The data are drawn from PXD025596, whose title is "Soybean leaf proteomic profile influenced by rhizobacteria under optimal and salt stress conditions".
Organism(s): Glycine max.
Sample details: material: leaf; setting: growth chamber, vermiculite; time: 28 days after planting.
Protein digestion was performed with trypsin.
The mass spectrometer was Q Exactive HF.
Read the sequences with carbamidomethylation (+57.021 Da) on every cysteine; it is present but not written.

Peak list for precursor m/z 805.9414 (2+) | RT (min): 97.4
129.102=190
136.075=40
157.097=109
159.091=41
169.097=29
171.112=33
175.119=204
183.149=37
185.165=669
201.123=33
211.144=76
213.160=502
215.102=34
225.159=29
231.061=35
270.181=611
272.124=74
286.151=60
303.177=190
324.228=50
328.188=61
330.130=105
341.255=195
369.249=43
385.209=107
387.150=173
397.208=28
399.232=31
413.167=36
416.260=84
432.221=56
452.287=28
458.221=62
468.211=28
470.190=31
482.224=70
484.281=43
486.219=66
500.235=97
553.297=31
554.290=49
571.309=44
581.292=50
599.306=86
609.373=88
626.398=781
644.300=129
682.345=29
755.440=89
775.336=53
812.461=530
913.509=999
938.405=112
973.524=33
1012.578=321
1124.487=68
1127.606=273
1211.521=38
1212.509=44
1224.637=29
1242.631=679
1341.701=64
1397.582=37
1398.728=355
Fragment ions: 129.102 is int. GV-CO, 157.097 is int. GV, 171.112 is int. LG, 175.119 is y1, 183.149 is int. PL-CO, 185.165 is a2, 201.123 is int. VT, 211.144 is int. PL, 213.160 is b2, 215.102 is int. VD, 231.061 is int. DD, 270.181 is b3, 272.124 is int. GVD, 286.151 is y2-NH3, 303.177 is y2, 324.228 is int. PLI, 330.130 is int. VDD, 341.255 is a4, 369.249 is b4, 385.209 is int. LGVD, 387.150 is int. GVDD, 397.208 is int. GEPL, 399.232 is y3-NH3, 416.260 is y3, 452.287 is int. PLIQ, 484.281 is b5, 571.309 is a6, 581.292 is b6-H2O, 599.306 is b6, 609.373 is y5-NH3, 626.398 is y5, 755.440 is y6, 812.461 is y7, 913.509 is y8, 1012.578 is y9, 1127.606 is y10, 1242.631 is y11, 1341.701 is y12, 1398.728 is y13
Proposed sequence: VLGVDDVTGEPLIQR, 99%
Formula: C70H119N19O24 | Precursor mass error: +0.4 ppm | Share of listed intensity explained: 86% | Bonds covered: 12 of 14 | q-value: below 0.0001 | Order not shown by the fragments: V1-L2, P11-L12